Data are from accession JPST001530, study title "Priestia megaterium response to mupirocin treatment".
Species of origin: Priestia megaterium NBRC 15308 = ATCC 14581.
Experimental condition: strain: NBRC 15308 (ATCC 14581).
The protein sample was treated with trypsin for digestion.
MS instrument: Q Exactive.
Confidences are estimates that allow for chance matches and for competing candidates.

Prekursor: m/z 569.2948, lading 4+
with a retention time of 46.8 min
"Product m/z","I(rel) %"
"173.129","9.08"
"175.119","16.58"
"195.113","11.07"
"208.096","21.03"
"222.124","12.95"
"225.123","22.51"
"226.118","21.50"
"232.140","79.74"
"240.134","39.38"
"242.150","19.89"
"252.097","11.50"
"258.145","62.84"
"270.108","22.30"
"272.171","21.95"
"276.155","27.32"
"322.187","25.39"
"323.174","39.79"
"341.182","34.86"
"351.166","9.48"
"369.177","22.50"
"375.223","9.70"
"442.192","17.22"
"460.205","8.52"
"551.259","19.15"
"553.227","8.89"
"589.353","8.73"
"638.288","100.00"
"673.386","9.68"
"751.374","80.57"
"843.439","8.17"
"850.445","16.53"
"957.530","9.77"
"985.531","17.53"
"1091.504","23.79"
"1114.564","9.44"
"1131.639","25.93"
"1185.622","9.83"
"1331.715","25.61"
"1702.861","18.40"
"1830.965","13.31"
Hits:
1) LQSDKENQAESALRDTLVEK [fairly confident, 90%]
Mods: none
Molecular formula: C94H160N28O37
Explained intensity: 25%
Cleavages seen: 8 of 19
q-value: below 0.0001
Measured neutral mass: 2273.150 Da
Order taken from the database: L1-Q2, S3-D4, E6-Q8, A9-E10, S11-D15, T16-L17, E19-K20
Matched peaks:
- 225.123: b2-NH3
- 242.150: b2
- 258.145: y2-H2O
- 276.155: y2
- 375.223: y3
- 460.205: internal SDKE
- 589.353: y5
- 1131.639: y10
- 1331.715: y12
- 1702.861: y15
- 1830.965: y16
Probably mixed in: EGTVISFGDGR, 2+, precursor 569.28. Ions: y1 175.119, y2 232.140, y5 551.259, y6 638.288, y7 751.374, y8 850.445